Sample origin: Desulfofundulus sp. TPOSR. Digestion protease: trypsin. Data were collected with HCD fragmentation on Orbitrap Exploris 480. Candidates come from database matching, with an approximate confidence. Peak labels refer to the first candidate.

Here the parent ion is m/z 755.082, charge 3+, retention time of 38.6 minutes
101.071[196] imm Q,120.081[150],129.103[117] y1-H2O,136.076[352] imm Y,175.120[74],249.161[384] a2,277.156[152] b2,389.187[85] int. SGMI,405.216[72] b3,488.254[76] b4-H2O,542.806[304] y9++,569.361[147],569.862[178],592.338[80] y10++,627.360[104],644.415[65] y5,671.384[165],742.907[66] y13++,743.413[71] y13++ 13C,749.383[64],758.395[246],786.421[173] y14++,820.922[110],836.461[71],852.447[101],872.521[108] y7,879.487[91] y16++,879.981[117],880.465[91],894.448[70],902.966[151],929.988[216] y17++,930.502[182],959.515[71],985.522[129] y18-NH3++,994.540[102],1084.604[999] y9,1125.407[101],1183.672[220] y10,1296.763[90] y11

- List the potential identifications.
  YLQTSVSGMIVPDDIVERLK - 0.90

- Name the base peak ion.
  It is y9 at m/z 1084.604: the last 9 residues (PDDIVERLK), charge 1+.

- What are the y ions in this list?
  y5, y7, y9, y10, y11, y13, y14, y16 and y17.